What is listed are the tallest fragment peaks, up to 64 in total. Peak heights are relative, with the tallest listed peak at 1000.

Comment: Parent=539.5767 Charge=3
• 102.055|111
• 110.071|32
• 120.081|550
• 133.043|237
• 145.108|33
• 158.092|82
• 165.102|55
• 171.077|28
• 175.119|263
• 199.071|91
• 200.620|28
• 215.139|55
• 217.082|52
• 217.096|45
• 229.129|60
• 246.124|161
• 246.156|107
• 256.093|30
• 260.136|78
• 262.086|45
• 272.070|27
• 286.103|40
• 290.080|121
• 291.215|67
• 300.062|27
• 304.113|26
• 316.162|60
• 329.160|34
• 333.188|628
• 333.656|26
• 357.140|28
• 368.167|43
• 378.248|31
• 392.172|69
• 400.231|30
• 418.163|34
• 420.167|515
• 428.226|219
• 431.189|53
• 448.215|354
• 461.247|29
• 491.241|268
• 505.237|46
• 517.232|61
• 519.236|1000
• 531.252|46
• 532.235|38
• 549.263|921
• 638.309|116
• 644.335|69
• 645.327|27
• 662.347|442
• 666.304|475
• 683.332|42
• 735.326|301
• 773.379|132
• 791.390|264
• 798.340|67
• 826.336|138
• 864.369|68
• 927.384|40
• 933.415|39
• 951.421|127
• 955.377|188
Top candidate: (itraq4)-DC(cam)VFC(cam)ELTDSAR
Estimated probability: 0.99
Chemical formula: C63[13C]3H105N18[15N]O24S2
Calculated monoisotopic mass: 1615.7092 Da
Error: -0.6 ppm
Explained intensity: 85%
From protein: Sperm acrosome membrane-associated protein 4 (Spaca4, Q80ZQ0)
Residues: 22-33
Organism: Mus musculus
Order not fixed by the main ion series: none
Annotated peaks:
519.236: b3
549.263: y5
333.188: y3
120.081: immonium F
420.167: b2
666.304: b4
662.347: y6
448.215: y4
491.241: a3
791.390: y7
175.119: y1
133.043: immonium C(cam)
955.377: b6
826.336: b5
773.379: y7-18
951.421: y8
290.080: int(C(cam)E)
638.309: a4
102.055: immonium E
246.156: y2
199.071: int(TD-18)
158.092: y1-17
260.136: b1
644.335: y6-18
392.172: a2
798.340: a5
316.162: y3-17
229.129: y2-17
215.139: int(LT)
431.189: y4-17
217.082: int(TD)
531.252: y5-18
262.086: int(C(cam)E-28)
927.384: a6
286.103: int(TDS-18)
933.415: y8-18
532.235: y5-17
145.108: tag ion
272.070: int(C(cam)E-18)
645.327: y6-17
304.113: int(TDS)

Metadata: Taxon: Mus musculus. Conditions of this sample: material: sperm; itraq mix: Cmtm4 knockout and wild type. Enzyme used for proteolysis: trypsin. These spectra were measured on Q Exactive.